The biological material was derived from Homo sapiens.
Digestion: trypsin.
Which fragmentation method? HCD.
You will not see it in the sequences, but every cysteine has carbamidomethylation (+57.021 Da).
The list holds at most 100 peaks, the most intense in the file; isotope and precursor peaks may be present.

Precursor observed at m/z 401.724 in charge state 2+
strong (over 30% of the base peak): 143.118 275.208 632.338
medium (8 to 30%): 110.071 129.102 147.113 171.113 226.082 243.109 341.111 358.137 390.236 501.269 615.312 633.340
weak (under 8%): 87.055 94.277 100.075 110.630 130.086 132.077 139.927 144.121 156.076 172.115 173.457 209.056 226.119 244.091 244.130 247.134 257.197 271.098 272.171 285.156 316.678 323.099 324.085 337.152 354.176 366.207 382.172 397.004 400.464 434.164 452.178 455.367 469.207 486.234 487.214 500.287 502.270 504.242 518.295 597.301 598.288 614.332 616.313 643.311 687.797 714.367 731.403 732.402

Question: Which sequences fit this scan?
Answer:
1. AVNQDKK [99%]

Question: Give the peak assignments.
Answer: y1+ 147.113, y2+ 275.208, y3+ 390.236, y4+ 518.295, y5+ 632.338, y6+ 731.403, y6++ 366.207, b2+ 171.113, b3+ 285.156, y1-H2O+ 129.102, y1-NH3+ 130.086, y2-H2O+ 257.197, y4-H2O+ 500.287, y4-NH3+ 501.269, y5-H2O+ 614.332, y5-NH3+ 615.312, a2+ 143.118, internal NQ 243.109, internal DK 244.130, internal NQD 358.137, internal NQDK 486.234, imm N 87.055, a2+ isotope 144.121, b2+ isotope 172.115, y4-NH3+ isotope 502.270, y5-NH3+ isotope 616.313, y5+ isotope 633.340, y6+ isotope 732.402